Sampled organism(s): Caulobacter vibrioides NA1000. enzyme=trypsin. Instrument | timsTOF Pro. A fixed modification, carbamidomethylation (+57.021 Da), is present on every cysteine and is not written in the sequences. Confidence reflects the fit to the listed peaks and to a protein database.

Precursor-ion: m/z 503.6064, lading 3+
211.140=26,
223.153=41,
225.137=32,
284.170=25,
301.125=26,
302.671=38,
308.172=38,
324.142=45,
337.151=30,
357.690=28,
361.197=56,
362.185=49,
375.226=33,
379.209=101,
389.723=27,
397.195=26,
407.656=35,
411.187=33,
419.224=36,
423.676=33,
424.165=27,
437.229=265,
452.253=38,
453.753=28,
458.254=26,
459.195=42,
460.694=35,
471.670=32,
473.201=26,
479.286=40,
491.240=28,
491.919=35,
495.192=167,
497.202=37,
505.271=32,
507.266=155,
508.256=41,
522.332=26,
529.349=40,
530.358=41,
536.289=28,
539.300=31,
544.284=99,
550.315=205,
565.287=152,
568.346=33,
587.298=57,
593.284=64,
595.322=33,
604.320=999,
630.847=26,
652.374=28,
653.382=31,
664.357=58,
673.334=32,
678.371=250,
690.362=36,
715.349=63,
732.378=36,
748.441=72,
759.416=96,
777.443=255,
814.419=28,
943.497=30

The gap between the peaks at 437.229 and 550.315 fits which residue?
They sit 113.086 apart, and that matches leucine or isoleucine (L/I) (residue mass 113.084).

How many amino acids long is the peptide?
12 residues in total.

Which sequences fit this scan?
IWHLQVQPQFGR
ID confidence: 0.99

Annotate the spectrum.
324.142 = internal WH | 361.197 = y(3)-H2O | 362.185 = y(3)-NH3 | 379.209 = y(3) | 437.229 = b(3) | 507.266 = y(4) | 550.315 = b(4) | 565.287 = internal WHLQ | 587.298 = y(5)-NH3 | 604.320 = y(5) | 678.371 = b(5) | 715.349 = y(6)-NH3 | 732.378 = y(6) | 777.443 = b(6) | 814.419 = y(7)-NH3

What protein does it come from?
Uncharacterized protein (CCNA_00318, A0A0H3C499), residues 205 to 216.

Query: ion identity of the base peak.
Peak m/z 604.320 -> y(5): the last 5 residues (PQFGR), charge 1+.

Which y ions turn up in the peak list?
y3, y4, y5 and y6.

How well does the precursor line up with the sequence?
theoretical_mz=503.6089; error=-4.9 ppm.